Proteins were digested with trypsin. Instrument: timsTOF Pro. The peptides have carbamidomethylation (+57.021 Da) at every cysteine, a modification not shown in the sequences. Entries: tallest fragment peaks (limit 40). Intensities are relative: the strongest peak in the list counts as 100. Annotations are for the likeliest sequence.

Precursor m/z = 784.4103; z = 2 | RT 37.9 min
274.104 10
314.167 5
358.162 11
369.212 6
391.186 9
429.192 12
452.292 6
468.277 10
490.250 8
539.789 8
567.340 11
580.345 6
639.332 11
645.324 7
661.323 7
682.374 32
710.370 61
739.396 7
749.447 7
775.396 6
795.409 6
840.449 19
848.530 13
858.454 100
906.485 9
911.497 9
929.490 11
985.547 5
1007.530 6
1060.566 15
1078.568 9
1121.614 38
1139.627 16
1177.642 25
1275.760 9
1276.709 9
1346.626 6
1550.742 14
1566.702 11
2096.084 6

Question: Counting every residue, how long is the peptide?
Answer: 16 residues in total.

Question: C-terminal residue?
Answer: T = threonine.

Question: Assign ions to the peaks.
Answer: {"391.186": "y4+", "490.250": "y5+ +V", "858.454": "y9+", "929.490": "y10+ +A", "1139.627": "y12+ +PL", "358.162": "b3+ +VEE", "429.192": "b4+ +A", "639.332": "b6+ +PL", "710.370": "b7+ +A", "906.485": "b9+ +PV", "1007.530": "b10+ +T", "1078.568": "b11+ +A", "1177.642": "b12+ +V", "1276.709": "b13+ +V", "274.104": "y3-H2O+", "840.449": "y9-H2O+", "1121.614": "y12-H2O+", "1060.566": "b11-H2O+", "682.374": "a7+", "314.167": "int. VVD", "369.212": "int. APVT", "468.277": "int. PVTAV"}

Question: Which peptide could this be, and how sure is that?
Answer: VEEAPLAPVTAVVDGT, 99%

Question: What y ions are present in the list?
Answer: y4, y5, y9, y10 and y12.

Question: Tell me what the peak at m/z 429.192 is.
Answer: m/z 429.192 corresponds to b4+, i.e. the first 4 residues (VEEA), charge 1+.